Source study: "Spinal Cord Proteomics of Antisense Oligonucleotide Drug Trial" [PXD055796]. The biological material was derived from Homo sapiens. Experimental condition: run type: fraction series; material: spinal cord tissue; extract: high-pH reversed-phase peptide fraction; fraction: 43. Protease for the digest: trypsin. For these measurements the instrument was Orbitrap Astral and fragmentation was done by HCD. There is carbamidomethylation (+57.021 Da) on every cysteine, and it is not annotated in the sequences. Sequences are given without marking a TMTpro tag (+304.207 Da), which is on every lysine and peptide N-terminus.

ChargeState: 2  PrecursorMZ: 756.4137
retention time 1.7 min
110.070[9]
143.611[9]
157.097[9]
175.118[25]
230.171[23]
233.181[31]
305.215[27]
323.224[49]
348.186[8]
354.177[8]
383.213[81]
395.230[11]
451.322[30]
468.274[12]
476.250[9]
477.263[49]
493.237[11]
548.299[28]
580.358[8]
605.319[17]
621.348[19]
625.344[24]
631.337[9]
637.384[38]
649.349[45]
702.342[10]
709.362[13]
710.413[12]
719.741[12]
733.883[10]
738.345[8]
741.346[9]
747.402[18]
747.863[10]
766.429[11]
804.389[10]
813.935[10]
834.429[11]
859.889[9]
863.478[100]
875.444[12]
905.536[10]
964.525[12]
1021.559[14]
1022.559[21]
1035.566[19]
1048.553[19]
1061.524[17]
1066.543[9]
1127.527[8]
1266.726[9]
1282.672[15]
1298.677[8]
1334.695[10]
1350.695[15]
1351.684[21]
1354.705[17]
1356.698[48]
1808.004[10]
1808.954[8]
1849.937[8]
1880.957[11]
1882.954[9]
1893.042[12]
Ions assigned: 863.478: y5, 477.263: b2, 649.349: b4, 637.384: y3, 451.322: y1, 548.299: b3, 305.215: intact tag, 1035.566: y7, 747.402: parent-H2O^2+, 875.444: b6, 964.525: y6, 766.429: y4, 631.337: b4-H2O, 580.358: y2
Possible peptides:
1. GDATPEGEK (prob. 99%)
Modifications: only the fixed ones
Chemical formula: C52[13C]14H108N12[15N]4O23
Explained intensity: 34%
Protein's organism: Homo sapiens
Precursor neutral mass: 1510.813 Da